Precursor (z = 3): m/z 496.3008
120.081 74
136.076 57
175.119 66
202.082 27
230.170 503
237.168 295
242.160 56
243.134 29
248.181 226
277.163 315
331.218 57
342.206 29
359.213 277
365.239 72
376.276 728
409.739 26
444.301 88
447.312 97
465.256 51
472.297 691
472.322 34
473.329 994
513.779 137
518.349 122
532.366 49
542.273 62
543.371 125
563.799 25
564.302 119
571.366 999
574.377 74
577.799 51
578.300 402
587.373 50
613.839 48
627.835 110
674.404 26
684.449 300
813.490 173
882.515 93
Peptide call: [+229.1629]-ELVLESNPK[+229.1629] (secure, 99%)
Theoretical neutral mass: 1485.8808 Da
Cleavages seen: 8 of 8
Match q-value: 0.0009
From protein: DNA repair endonuclease XPF (ERCC4, Q92889)
Neutral mass: 1485.881 Da
Order not shown by the fragments: none
What each peak is: [(571.37, "b3"), (473.33, "y2"), (376.28, "y1"), (472.30, "b2"), (230.17, "intact tag"), (684.45, "b4"), (237.17, "y2(2+)"), (359.21, "b1"), (813.49, "b5"), (543.37, "a3"), (882.52, "b6-H2O"), (444.30, "a2"), (331.22, "a1"), (587.37, "y3"), (243.13, "internal LE"), (202.08, "internal SN"), (674.40, "y4")]

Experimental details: organism=Homo sapiens. Experimental condition: material: lung tissue; clinical group: never-smoker lung adenocarcinoma without EGFR or ALK alteration; extract: tryptic peptides, high-pH reversed-phase fraction, global proteome; fraction: 14. The protease here was trypsin. MS/MS on Q Exactive, fragmentation by HCD.